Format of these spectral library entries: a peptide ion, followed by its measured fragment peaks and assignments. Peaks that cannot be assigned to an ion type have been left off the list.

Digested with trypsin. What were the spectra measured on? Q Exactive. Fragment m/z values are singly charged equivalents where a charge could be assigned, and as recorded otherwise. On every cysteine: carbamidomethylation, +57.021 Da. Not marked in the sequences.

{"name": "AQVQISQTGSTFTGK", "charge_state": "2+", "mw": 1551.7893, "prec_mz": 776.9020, "peaks": [[101.0710,4,"immonium Q"],[120.0805,2,"immonium F"],[129.1022,7,"y1-H2O"],[130.0864,4,"y1-NH3"],[147.1121,4,"y1"],[173.1282,4,"int IS-CO"],[183.0754,21,"b2-NH3"],[183.1120,2,"int IS-H2O"],[187.1073,2,"y2-NH3"],[200.1021,100,"b2"],[200.1379,4,"int QV-CO"],[201.1231,12,"int IS"],[204.1345,9,"y2"],[214.1549,4,"int QI-CO"],[216.0967,5,"int SQ"],[228.1336,21,"int QV"],[242.1499,2,"int QI"],[299.1696,19,"b3"],[305.1805,11,"y3"],[341.2155,3,"int VQI"],[410.2000,3,"b4-NH3"],[427.2291,4,"b4"],[452.2496,6,"y4"],[540.3100,2,"b5"],[553.2919,3,"y5"],[640.3276,5,"y6"],[697.3509,10,"y7"],[798.3922,12,"y8"],[995.4717,2,"y10-H2O"],[1013.4810,32,"y10"],[1126.5765,10,"y11"]]}
Probability: 99%

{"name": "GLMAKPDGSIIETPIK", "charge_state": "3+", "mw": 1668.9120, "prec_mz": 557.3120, "peaks": [[102.0547,3,"immonium E"],[104.0527,18,"immonium M"],[129.1017,100,"y1-H2O"],[130.0856,14,"y1-NH3"],[143.1172,80,"a2"],[147.1121,27,"y1"],[171.1119,18,"b2"],[173.1278,4,"int SI-CO"],[175.0890,6,"int MA-CO"],[183.1124,3,"int SI-H2O"],[183.1485,11,"int PI-CO"],[185.0908,3,"int PD-CO"],[200.1382,19,"int AK"],[201.1221,3,"int SI"],[203.0840,5,"int MA"],[211.1429,6,"int PI"],[213.0862,5,"int PD"],[215.1381,4,"int IE-CO"],[243.1323,4,"int IE"],[260.1960,4,"y2"],[270.1078,3,"int PDG"],[302.1520,4,"b3"],[357.1389,3,"int PDGS"],[357.2477,33,"y3"],[373.1880,4,"b4"],[440.2882,3,"y4-H2O"],[458.2943,21,"y4"],[470.2249,3,"int PDGSI"],[569.3296,5,"y5-H2O"],[576.8023,5,"y11-NH3++"],[587.3358,17,"y5"],[700.4192,30,"y6"],[1152.6139,3,"y11-NH3"],[1169.6351,27,"y11"]]}
Probability: 99%

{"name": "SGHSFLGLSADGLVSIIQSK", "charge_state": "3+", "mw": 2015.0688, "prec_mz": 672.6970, "peaks": [[110.0712,21,"immonium H"],[120.0808,17,"immonium F"],[129.1016,17,"y1-H2O"],[130.0859,8,"y1-NH3"],[131.0813,9,"int SA-CO"],[143.1175,14,"int LG-CO"],[147.1125,13,"y1"],[159.0759,22,"int SA"],[171.1123,8,"int LG"],[173.1281,10,"int LS-CO"],[187.1075,7,"int VS"],[201.1228,17,"int LS"],[216.0971,5,"int QS"],[216.1332,7,"y2-H2O"],[234.1431,30,"y2"],[240.1332,4,"int GLS-H2O"],[242.1484,18,"int IQ"],[244.0922,10,"int ADG"],[258.1455,6,"int GLS"],[274.1026,17,"int SAD"],[282.1188,7,"b3"],[282.1810,12,"int LVS-H2O"],[286.1390,7,"int DGL"],[300.1904,8,"int LVS"],[311.1697,9,"int IQS-H2O"],[329.1797,7,"int IQS"],[331.1215,5,"int SADG"],[344.1925,16,"y3-H2O"],[345.1738,28,"y3-NH3"],[362.2033,25,"y3"],[369.1500,6,"b4"],[434.7167,5,"b9-H2O++"],[443.7239,7,"b9++"],[475.2846,45,"y4"],[498.2037,4,"b5-H2O"],[516.2145,5,"b5"],[565.2644,11,"b12++"],[588.3697,18,"y5"],[629.3011,11,"b6"],[675.4013,100,"y6"],[686.3234,25,"b7"],[771.4166,6,"a8"],[774.4688,67,"y7"],[781.3975,7,"b8-H2O"],[799.4036,19,"b8"],[868.4258,5,"b9-H2O"],[886.4296,7,"b9"],[944.5645,5,"y9"],[1059.5995,10,"y10"],[1129.5068,22,"b12"],[1242.5914,4,"b13"]]}
Probability: 99%

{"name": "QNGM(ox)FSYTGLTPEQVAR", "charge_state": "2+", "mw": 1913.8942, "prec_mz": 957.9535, "peaks": [[101.0711,25,"a1"],[120.0807,27,"immonium F"],[136.0752,75,"immonium Y"],[175.1185,80,"y1"],[207.1126,21,"int FS-CO"],[225.0991,9,"b2-H2O"],[226.0825,12,"b2-NH3"],[227.1017,10,"int PE"],[235.1073,35,"int FS"],[246.1561,8,"y2"],[283.1027,28,"b3-NH3"],[430.1391,69,"b4-NH3"],[447.1605,8,"b4"],[473.2824,10,"y4"],[577.2082,15,"b5-NH3"],[699.3748,100,"y6"],[800.4135,46,"y7"],[827.3033,11,"b7-NH3"],[970.5237,46,"y9"],[1071.5641,34,"y10"],[1234.6200,17,"y11"],[1468.7131,9,"y13"]]}
Probability: 99%

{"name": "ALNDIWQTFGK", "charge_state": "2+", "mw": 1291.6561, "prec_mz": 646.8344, "peaks": [[101.0712,3,"immonium Q"],[120.0805,15,"immonium F"],[129.1019,16,"y1-H2O"],[130.0862,4,"y1-NH3"],[147.1124,9,"y1"],[157.1331,100,"a2"],[159.0910,17,"immonium W"],[185.1278,34,"b2"],[186.1219,6,"y2-H2O"],[202.0816,6,"int ND-CO"],[204.1334,24,"y2"],[212.1030,3,"int QT-H2O"],[228.1344,7,"int LN"],[230.0767,20,"int ND"],[230.1127,2,"int QT"],[249.1233,5,"int TF"],[299.1708,5,"b3"],[315.1413,7,"int WQ"],[343.1604,25,"int LND"],[351.2015,21,"y3"],[397.1714,4,"b4-NH3"],[398.1792,5,"int WQT-H2O"],[414.1963,21,"b4"],[416.1910,3,"int WQT"],[452.2489,34,"y4"],[529.2385,2,"int NDIW"],[562.2968,5,"y5-H2O"],[563.2796,13,"y5-NH3"],[580.3071,12,"y5"],[748.3701,3,"y6-H2O"],[766.3861,52,"y6"],[879.4700,8,"y7"],[994.4877,9,"y8"],[1091.5023,2,"y9-NH3"],[1108.5367,16,"y9"]]}
Probability: 99%

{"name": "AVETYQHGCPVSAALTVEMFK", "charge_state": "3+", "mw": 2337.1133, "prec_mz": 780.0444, "peaks": [[101.0711,7,"immonium Q"],[104.0530,6,"immonium M"],[110.0712,21,"immonium H"],[120.0806,32,"immonium F"],[129.1021,31,"y1-H2O"],[130.0857,14,"y1-NH3"],[136.0754,32,"immonium Y"],[143.1175,100,"a2"],[147.1125,23,"y1"],[157.1330,8,"int AL-CO"],[159.0757,6,"int SA"],[169.0971,5,"int VS-H2O"],[169.1330,45,"int PV-CO"],[171.1124,55,"b2"],[173.1277,14,"int TV-CO"],[185.1279,6,"int AL"],[187.1073,6,"int VS"],[197.1278,12,"int PV"],[201.1226,18,"int TV"],[212.1026,9,"int SAA-H2O"],[215.1396,7,"int LT"],[229.1180,6,"int VE"],[230.1136,10,"int SAA"],[266.1490,11,"int PVS-H2O"],[284.1606,9,"int PVS"],[294.1800,25,"y2"],[300.1553,6,"b3"],[330.1650,7,"int VET"],[425.2233,19,"y3"],[554.2611,10,"y4"],[653.3287,14,"y5"],[754.3759,30,"y6"],[867.4608,10,"y7"],[938.4979,16,"y8"],[1009.5208,6,"y9"],[1046.4290,27,"b9"],[1096.5614,29,"y10"]]}
Probability: 99%